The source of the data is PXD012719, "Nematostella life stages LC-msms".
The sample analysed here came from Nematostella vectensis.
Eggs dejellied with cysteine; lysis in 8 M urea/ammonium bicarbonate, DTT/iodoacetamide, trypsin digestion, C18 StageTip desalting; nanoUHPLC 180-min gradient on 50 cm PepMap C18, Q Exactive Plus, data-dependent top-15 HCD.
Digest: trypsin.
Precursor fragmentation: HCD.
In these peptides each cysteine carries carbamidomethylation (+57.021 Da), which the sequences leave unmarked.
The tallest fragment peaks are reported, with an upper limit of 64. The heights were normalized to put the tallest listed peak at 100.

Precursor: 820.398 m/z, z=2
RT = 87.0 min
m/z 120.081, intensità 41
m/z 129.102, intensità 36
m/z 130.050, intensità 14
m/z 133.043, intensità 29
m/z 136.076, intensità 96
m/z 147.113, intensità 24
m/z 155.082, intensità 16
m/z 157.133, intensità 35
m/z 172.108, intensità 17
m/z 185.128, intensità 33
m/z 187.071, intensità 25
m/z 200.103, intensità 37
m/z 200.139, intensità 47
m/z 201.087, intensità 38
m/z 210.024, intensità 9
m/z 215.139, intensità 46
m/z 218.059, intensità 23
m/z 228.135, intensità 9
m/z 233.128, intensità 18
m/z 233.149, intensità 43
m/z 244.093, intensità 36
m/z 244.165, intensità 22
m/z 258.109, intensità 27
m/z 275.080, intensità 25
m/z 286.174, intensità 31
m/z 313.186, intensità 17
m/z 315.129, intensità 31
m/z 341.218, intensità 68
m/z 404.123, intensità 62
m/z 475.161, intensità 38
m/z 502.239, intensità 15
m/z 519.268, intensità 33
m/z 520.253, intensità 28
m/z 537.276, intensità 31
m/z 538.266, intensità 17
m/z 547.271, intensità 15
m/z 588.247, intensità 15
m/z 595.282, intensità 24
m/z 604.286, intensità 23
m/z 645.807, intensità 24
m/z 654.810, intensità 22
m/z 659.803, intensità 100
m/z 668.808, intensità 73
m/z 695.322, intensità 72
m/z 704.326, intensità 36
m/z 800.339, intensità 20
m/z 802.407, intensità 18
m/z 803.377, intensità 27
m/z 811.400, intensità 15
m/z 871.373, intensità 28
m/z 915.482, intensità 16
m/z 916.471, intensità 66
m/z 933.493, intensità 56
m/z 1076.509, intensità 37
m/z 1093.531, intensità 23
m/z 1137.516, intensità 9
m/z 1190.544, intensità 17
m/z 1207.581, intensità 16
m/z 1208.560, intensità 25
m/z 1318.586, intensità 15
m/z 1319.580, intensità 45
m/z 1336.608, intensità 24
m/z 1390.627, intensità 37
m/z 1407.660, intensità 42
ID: QALSHPWICGGEALT
Est. probability: 99%
Runners-up: none
Elemental formula: C72H110N20O22S
Explained intensity: 66%
Bonds covered: 8 of 14
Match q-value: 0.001
Species: Nematostella vectensis
Neutral mass: 1638.781 Da
Fragment annotation: 133.043 (C(cam) immonium) | 157.133 (internal-AL-CO) | 172.108 (a2) | 185.128 (internal-AL) | 187.071 (internal-GE) | 200.103 (b2) | 201.087 (internal-EA) | 215.139 (y2-H2O) | 218.059 (internal-CG) | 233.149 (y2) | 244.093 (internal-GGE) | 258.109 (internal-GEA) | 275.080 (internal-CGG) | 286.174 (y3-H2O) | 313.186 (b3) | 315.129 (internal-GGEA) | 404.123 (internal-CGGE) | 519.268 (b5-H2O) | 520.253 (b5-NH3) | 537.276 (b5) | 538.266 (b9-H2O^2) | 547.271 (y6) | 595.282 (b11-H2O^2) | 604.286 (b11^2) | 659.803 (b12-H2O^2) | 668.808 (b12^2) | 695.322 (b13-H2O^2) | 704.326 (b13^2) | 803.377 (b7-NH3) | 811.400 (parent-H2O^2) | 915.482 (b8-H2O) | 916.471 (b8-NH3) | 933.493 (b8) | 1093.531 (b9) | 1190.544 (b11-NH3) | 1318.586 (b12-H2O) | 1319.580 (b12-NH3) | 1336.608 (b12) | 1390.627 (b13-NH3)